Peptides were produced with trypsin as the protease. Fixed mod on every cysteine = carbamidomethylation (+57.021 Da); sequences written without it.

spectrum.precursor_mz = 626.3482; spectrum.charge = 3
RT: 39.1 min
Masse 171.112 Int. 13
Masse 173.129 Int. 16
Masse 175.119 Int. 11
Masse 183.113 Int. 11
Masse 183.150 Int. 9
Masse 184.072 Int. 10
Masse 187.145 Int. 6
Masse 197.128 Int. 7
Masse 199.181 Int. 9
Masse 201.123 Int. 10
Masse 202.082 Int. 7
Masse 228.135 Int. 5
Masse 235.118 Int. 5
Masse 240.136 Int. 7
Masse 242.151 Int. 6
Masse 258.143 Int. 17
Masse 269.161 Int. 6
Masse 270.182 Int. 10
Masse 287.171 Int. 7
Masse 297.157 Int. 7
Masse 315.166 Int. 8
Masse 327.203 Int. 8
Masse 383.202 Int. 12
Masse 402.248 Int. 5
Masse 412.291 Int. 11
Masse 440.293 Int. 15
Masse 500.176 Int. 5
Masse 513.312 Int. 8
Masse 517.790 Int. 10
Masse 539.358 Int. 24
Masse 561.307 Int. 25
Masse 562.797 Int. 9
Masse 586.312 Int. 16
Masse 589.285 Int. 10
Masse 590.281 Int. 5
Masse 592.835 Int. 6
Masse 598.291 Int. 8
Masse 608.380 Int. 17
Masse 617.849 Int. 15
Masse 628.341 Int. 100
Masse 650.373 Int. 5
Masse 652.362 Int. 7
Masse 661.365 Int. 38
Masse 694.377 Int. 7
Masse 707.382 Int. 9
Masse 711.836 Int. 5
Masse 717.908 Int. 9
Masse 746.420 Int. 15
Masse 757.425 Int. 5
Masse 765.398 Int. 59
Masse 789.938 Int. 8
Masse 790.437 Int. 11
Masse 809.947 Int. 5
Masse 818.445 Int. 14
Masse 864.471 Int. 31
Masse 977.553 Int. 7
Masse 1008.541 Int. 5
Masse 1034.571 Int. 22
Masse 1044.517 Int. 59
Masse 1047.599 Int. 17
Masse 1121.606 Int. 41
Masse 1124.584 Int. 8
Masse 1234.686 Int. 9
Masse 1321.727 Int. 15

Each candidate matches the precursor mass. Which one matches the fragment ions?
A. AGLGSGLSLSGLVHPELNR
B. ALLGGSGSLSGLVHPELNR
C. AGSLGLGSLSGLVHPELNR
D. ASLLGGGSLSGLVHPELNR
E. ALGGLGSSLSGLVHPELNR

Answer: A

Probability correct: 99%
Annotated peaks: y1 (175.119); y3 (402.248); y5 (628.341); y6 (765.398); y6^2 (383.202); y7 (864.471); y8 (977.553); y9 (1034.571); y9^2 (517.790); y10 (1121.606); y10^2 (561.307); y11 (1234.686); y11^2 (617.849); y12 (1321.727); y12^2 (661.365); y13^2 (717.908); y14^2 (746.420); y15^2 (789.938); y16^2 (818.445); b3 (242.151); y12-H2O^2 (652.362); GL internal (171.112); LS-CO internal (173.129); LS-H2O internal (183.113); GSG-H2O internal (184.072); LS internal (201.123); GSG internal (202.082); LN internal (228.135); HP internal (235.118); LGS-H2O internal (240.136); LGS internal (258.143); GLV internal (270.182); GLGS internal (315.166); y15^2 iso1 (790.437)